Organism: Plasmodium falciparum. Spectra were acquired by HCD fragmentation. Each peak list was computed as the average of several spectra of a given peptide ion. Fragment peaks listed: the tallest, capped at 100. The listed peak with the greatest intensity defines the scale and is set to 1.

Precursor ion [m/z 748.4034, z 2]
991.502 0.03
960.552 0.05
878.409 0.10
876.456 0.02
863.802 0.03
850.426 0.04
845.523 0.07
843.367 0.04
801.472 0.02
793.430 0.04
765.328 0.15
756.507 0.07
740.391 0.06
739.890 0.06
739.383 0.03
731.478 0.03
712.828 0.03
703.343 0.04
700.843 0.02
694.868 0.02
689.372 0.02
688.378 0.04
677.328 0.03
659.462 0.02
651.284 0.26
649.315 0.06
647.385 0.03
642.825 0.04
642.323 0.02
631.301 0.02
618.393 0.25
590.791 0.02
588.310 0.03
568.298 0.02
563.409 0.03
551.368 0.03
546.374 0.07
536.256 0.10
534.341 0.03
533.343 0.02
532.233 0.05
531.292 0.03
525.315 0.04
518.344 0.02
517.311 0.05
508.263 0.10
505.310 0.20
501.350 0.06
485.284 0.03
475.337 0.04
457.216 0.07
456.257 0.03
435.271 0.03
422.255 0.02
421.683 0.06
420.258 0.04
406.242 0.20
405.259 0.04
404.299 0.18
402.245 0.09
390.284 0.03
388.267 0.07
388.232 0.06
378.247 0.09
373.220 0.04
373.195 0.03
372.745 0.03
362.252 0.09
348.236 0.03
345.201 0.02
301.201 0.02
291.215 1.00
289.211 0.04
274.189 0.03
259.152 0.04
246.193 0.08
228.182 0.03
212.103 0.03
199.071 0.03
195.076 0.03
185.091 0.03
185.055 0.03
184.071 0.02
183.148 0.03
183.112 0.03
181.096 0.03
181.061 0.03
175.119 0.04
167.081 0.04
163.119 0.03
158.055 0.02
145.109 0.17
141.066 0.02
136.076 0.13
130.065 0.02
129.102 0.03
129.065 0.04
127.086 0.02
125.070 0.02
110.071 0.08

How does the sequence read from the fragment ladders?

The precursor at m/z 748.4034, charge 2+, has a neutral mass of 1494.792 Da.

y series, C-terminal residue first, counted from water plus a proton (19.018):
y1 291.215: +272.197 = K(+144.10)
y2 406.242: +115.027 = D
y3 505.310: +99.068 = V
y4 618.393: +113.083 = L/I
y5 731.478: +113.085 = L/I
y6 845.523: +114.045 = N
y7 960.552: +115.029 = D
Remainder from the last y ion to MH+: 535.25 = an unresolved gap

The b ladder begins at 1.007 (a proton) and is read from the N-terminus:
b1 259.152: +258.145 = N with the terminal +144.10
b2 373.195: +114.043 = N
b3 536.256: +163.061 = Y
b4 651.284: +115.028 = D
b5 765.328: +114.044 = N
b6 878.409: +113.081 = L/I
b7 991.502: +113.093 = L/I
Interval from the last b ion to the full peptide (MH+ less H2O): 486.29 = an unresolved gap

[iTRAQ4plex]-NNYDNILVDK[iTRAQ4plex] matches; calculated mass 1494.792 Da. Caveat: nothing in these steps tells L from I.

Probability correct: 99%
Labelled peaks: immonium Y (136.076), whole tag (145.109), b1 (259.152), y1-17 (274.189), y1 (291.215), a2 (345.201), b2 (373.195), y2-18 (388.232), y2 (406.242), y3 (505.310), a3 (508.263), b3 (536.256), y4 (618.393), b4 (651.284), y5 (731.478), precursor-17^2 (739.890), precursor-17^2 isotope (740.391), b5 (765.328), y6 (845.523), a6 (850.426), b6 (878.409), y7 (960.552), b7 (991.502)